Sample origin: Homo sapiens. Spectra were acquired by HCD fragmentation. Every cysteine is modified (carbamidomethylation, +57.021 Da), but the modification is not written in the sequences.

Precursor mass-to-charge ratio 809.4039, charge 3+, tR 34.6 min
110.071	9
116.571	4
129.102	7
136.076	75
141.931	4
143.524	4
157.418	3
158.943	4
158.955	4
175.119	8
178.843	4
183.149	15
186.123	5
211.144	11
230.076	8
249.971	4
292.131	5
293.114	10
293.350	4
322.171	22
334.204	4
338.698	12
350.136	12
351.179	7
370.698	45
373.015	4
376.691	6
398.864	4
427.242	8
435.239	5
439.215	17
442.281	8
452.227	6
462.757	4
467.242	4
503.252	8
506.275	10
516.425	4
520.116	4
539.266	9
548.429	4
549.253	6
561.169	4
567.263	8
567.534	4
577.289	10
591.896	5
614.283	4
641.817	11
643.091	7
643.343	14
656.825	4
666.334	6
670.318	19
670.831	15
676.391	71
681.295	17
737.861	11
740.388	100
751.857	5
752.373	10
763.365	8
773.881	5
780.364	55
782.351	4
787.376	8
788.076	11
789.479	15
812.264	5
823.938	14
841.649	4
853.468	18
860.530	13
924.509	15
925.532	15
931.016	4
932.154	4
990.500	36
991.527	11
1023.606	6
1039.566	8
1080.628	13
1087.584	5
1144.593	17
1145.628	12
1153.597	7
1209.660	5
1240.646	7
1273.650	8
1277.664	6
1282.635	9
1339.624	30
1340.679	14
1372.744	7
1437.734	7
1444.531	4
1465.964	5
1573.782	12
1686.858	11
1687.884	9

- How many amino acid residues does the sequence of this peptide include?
  22 residues in total.

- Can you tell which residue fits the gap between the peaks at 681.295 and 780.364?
  With a residue mass of 99.068, valine (V) matches the gap of 99.069.

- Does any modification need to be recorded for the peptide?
  Yes, the peptide has oxidation on M21.

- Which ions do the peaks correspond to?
  175.119 y1
435.239 y3
506.275 y4
643.343 y5
322.171 y5++
740.388 y6
370.698 y6++
853.468 y7
427.242 y7++
924.509 y8
462.757 y8++
1087.584 y9
1144.593 y10
1273.650 y11
230.076 b3
567.263 b6
681.295 b7
780.364 b8
439.215 b9++
990.500 b10
577.289 b11++
641.817 b12++
1339.624 b13
670.318 b13++
751.857 b14++
787.376 b15++
442.281 y4-CH4SO
676.391 y6-CH4SO
338.698 y6-CH4SO++
789.479 y7-CH4SO
752.373 a8
183.149 internal PI-CO
211.144 internal PI
292.131 internal GYA
293.114 internal YE
350.136 internal YEG
351.179 internal HNV
452.227 internal VTHN
503.252 internal PIYE
110.071 H immonium
136.076 Y immonium

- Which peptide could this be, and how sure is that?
  #1 GDGVTHNVPIYEGYALPHAIM(+15.99)R, probability 0.99